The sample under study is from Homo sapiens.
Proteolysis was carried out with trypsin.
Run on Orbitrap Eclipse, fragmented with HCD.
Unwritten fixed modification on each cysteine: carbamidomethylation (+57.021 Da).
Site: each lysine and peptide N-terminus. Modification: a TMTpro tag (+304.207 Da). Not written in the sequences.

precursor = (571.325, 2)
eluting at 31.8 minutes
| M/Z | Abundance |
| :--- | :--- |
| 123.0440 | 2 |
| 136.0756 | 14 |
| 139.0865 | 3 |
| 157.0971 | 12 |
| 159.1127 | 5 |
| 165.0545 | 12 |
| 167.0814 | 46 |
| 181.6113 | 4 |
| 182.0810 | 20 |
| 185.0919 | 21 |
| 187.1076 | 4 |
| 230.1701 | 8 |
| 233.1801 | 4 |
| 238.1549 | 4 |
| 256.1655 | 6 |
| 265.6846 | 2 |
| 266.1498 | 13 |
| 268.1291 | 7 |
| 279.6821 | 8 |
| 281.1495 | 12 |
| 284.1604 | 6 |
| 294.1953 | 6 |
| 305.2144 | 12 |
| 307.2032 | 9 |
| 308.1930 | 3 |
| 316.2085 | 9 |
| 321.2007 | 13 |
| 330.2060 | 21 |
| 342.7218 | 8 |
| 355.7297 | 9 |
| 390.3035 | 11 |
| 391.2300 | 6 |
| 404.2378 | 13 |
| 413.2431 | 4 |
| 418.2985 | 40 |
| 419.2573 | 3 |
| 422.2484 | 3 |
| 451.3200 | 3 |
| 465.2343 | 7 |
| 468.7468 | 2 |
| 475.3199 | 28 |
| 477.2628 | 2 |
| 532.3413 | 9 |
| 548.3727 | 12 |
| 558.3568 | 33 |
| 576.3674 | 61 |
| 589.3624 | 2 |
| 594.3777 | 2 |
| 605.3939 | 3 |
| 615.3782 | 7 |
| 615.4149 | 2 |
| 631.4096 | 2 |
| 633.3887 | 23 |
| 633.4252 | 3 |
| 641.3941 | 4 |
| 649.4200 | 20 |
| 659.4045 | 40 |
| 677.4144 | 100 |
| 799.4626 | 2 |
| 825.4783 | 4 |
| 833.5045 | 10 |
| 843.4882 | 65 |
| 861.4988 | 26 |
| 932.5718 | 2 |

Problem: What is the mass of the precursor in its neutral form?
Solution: The value is 1140.635 Da, the product of (m/z − 1.00728) and 2.

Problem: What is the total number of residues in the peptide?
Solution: It has 8 residues.

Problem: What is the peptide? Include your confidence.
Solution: LGTTPSVY
Probability correct: 99%
Also possible: nothing close

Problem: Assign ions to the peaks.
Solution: immonium Y (136.08) | PS-CO internal (157.10) | SV-CO internal (159.11) | PS-H2O internal (167.08) | y1 (182.08) | PS internal (185.09) | SV internal (187.11) | PSV-H2O internal (266.15) | y2 (281.15) | PSV internal (284.16) | cleaved tag (305.21) | a1 (390.30) | b1 (418.30) | y4 (465.23) | b2 (475.32) | a3 (548.37) | b3-H2O (558.36) | b3 (576.37) | a4 (649.42) | b4-H2O (659.40) | b4 (677.41) | a6 (833.50) | b6-H2O (843.49) | b6 (861.50)

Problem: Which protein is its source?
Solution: Keratin, type I cytoskeletal 20 (KRT20, P35900), residues 29 to 36.